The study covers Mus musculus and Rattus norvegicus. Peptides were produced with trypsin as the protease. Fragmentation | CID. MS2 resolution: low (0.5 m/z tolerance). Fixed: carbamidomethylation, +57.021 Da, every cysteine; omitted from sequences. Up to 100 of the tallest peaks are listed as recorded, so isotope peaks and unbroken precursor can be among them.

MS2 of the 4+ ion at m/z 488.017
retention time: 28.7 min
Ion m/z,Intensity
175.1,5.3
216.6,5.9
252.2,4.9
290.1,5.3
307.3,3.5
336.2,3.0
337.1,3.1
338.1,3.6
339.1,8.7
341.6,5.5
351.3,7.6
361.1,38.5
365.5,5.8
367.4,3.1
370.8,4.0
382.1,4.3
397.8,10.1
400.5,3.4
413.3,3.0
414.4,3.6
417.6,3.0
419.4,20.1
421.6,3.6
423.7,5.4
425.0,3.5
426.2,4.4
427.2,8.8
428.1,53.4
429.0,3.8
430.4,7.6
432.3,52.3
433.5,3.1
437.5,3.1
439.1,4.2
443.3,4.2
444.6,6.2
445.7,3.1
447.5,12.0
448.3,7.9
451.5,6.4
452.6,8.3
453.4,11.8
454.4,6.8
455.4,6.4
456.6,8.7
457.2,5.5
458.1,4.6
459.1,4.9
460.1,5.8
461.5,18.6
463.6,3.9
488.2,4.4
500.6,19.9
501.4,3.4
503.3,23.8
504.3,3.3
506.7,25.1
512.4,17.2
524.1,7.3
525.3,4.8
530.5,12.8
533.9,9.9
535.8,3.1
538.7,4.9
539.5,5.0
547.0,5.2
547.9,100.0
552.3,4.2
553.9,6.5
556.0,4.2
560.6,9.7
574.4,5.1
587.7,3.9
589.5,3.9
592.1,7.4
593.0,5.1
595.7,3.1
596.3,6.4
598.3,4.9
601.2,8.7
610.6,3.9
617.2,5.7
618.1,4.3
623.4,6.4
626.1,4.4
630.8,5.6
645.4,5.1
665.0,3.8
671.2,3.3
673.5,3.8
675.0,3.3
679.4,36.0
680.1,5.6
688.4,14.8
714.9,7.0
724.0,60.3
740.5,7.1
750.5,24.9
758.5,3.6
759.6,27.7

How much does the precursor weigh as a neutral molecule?
1948.039 Da = 4 × (m/z − 1.00728).

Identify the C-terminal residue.
Arginine, symbol R.

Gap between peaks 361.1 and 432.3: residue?
gap=71.2; residue=alanine (A); residue mass=71.0

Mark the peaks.
175.1 y1; 290.1 y2; 361.1 y3; 432.3 y4; 503.3 y5; 428.1 y9^2; 533.9 y16^3; 512.4 b9^2; 547.9 b10^2; 688.4 b13^2; 724.0 b14^2; 759.6 b15^2; 530.5 b16^3; 419.4 y9-H2O^2; 679.4 b13-H2O^2; 750.5 b15-H2O^2; 504.3 y5 iso1

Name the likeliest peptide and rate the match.
RPPPPRPPQAPPSAAAADR
Confidence: 99%
Other possibilities: none close

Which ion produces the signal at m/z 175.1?
Ion: y1. m/z: 175.1. Corresponds to the last residue (R), charge 1+.

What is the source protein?
Neuroligin 4-like (Nlgn4l, B0F2B4, Mus musculus), residues 795 to 813; number of other genes with the same peptide: 1.

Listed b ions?
b9, b10, b13, b14, b15 and b16.